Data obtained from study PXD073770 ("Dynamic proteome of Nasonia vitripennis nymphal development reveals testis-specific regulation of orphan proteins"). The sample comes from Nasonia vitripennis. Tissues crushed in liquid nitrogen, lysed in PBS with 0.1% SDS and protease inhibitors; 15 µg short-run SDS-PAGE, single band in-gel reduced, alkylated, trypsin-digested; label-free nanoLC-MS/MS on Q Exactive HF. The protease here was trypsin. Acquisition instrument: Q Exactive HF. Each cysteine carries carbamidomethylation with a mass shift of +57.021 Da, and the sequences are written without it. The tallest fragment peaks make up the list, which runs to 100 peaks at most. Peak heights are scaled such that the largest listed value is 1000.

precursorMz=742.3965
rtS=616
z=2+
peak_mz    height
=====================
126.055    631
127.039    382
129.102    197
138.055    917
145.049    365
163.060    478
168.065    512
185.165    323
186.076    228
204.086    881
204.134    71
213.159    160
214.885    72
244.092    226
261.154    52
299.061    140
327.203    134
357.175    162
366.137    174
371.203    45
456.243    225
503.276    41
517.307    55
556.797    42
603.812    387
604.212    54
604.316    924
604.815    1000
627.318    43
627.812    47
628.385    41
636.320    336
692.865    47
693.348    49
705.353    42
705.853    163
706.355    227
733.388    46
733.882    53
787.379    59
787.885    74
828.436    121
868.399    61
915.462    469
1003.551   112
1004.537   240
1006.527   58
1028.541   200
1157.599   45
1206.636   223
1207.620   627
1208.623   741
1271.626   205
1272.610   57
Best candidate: VINEISSSHKQNK (confidence 99%)
Modified residues: none | Chemical formula: C62H106N20O22 | Calculated mass: 1482.7791 Da | Explained intensity: 25% | Bonds covered: 9 of 12 | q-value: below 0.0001 | Source protein: Xaa-Pro aminopeptidase ApepP (100115136, A0A7M7G1Z4) | Location: 270-282 | Organism: Nasonia vitripennis | Residues whose order the peaks leave open: S8-H9, K10-Q11, N12-K13
Peak assignments: 261.154 = y_2, 517.307 = y_4, 371.203 = y_6++, 828.436 = y_7, 915.462 = y_8, 1028.541 = y_9, 1157.599 = y_10, 1271.626 = y_11, 636.320 = y_11++, 692.865 = y_12++, 213.159 = b_2, 327.203 = b_3, 456.243 = b_4, 129.102 = y_1-H2O, 627.318 = y_11-H2O++, 627.812 = y_11-NH3++, 603.812 = b_11-NH3++, 185.165 = a_2, 733.388 = parent-H2O++, 733.882 = parent-NH3++, 357.175 = int. INE